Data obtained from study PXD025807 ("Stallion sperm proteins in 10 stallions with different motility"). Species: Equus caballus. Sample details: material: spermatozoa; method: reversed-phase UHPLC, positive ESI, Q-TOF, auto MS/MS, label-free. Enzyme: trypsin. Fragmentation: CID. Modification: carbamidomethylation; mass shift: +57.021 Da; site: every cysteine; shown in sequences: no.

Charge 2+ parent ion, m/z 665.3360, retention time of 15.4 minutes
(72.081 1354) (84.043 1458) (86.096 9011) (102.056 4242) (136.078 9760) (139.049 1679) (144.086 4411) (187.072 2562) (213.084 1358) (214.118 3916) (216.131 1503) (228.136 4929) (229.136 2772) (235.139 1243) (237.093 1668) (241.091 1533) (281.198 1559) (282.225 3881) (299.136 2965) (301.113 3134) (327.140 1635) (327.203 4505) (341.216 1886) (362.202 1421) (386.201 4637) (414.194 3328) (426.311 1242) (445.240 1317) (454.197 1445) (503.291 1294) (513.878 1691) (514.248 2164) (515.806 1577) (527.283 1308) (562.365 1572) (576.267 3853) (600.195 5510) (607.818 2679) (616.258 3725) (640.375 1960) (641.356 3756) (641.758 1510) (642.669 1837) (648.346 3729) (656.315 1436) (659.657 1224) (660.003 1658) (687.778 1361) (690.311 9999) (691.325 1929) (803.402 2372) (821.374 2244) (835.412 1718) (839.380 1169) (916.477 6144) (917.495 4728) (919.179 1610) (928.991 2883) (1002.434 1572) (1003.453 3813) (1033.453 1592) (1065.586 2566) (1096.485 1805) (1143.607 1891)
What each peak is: 84.043 is immonium E-H2O; 86.096 is immonium L/I; 187.072 is b2; 228.136 is GGI internal; 301.113 is b4; 341.216 is LIN internal; 386.201 is a5; 414.194 is b5; 527.283 is b6; 576.267 is y5; 640.375 is b7; 690.311 is y6; 803.402 is y7; 916.477 is y8; 1143.607 is y11
Peptide: GEGGILINSQGER, 90%
PTMs: none
Organism: Equus caballus